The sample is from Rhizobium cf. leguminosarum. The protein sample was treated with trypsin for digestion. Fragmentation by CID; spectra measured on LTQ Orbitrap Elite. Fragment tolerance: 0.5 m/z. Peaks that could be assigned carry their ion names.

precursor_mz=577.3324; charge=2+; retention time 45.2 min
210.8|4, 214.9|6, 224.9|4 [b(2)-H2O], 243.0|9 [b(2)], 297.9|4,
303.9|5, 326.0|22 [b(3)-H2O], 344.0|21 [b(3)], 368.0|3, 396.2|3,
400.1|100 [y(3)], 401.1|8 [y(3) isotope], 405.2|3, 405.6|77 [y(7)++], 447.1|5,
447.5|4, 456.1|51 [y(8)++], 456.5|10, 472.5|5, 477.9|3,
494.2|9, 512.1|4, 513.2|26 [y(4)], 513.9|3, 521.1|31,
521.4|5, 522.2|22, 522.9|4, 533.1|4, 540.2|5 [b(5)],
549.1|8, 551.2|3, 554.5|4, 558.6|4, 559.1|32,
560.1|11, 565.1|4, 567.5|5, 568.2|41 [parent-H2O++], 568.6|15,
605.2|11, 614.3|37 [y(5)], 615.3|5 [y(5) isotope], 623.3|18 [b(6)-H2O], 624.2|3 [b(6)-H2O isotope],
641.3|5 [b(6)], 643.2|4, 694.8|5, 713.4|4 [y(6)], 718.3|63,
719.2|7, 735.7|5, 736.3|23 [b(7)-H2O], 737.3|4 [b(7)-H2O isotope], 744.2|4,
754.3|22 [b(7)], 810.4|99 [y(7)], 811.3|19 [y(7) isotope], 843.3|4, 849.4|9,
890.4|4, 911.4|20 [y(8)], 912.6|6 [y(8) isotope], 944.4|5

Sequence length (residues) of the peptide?
The peptide is 10 residues long.

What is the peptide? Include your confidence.
EITPVTIPQR (firm, 99%)

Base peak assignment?
The peak at m/z 400.1 is assigned to y(3), which represents the last 3 residues (PQR), charge 1+.

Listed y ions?
y3, y4, y5, y6, y7 and y8.

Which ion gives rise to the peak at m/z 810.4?
m/z 810.4 is assigned as y(7), that is, the last 7 residues (PVTIPQR), charge 1+.

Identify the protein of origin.
Beta-ketoadipyl-CoA thiolase (A4A59_10675, A0A154IP78, Rhizobium leguminosarum), residues 204 to 213; number of other genes with the same peptide: 7.